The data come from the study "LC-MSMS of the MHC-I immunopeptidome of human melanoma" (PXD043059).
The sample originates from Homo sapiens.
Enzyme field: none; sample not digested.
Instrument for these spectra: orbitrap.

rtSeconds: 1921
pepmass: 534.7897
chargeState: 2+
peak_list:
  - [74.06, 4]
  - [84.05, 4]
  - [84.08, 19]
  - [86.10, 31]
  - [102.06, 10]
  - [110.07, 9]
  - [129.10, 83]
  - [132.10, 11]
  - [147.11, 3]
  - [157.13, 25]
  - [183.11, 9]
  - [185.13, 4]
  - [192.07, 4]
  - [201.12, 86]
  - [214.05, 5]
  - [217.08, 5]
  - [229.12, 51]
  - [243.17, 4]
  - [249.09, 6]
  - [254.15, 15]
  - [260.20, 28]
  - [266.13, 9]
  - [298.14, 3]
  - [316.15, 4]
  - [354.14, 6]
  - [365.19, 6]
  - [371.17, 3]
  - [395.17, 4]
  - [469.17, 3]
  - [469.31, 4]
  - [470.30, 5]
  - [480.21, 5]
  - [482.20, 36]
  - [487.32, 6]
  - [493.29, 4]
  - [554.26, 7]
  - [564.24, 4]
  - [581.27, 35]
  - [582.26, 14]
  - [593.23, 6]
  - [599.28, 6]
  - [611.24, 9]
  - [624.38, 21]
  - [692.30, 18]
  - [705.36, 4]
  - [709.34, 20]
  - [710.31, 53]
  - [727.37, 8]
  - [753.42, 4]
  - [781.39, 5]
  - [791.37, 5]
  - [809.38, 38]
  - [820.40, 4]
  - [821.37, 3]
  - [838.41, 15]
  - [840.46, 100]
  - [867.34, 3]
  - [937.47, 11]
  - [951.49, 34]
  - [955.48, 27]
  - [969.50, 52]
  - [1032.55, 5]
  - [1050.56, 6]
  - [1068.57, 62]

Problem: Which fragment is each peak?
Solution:
y1 132.10
y2 260.20
y4 487.32
y5 624.38
y6 753.42
y7 840.46
y8 969.50
b2 229.12
b3 316.15
b6 710.31
b7 809.38
b8 937.47
y2-NH3 243.17
y4-H2O 469.31
y4-NH3 470.30
y8-H2O 951.49
b3-H2O 298.14
b5-H2O 564.24
b6-H2O 692.30
b7-H2O 791.37
a2 201.12
a7 781.39
precursor 1068.57
internal ES 217.08
internal HQ 266.13
internal SEH 354.14
internal HQV 365.19
internal EHQ 395.17
internal SEHQ 482.20
internal HQVK 493.29
immonium E-H2O 84.05
immonium K-NH3 84.08
immonium L/I 86.10
immonium E 102.06
immonium H 110.07

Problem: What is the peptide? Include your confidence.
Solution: VESEHQVKI (very strong)

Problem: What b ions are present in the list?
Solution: b2, b3, b6, b7 and b8.

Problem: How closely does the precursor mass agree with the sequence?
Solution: The mass error is +3.5 ppm, as the calculated m/z is 534.7878.

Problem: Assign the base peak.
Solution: m/z 840.46 represents y7, namely the last 7 residues (SEHQVKI), charge 1+.

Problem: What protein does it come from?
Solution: Tyrosine-protein kinase JAK1 (JAK1, P23458), residues 1011 to 1019.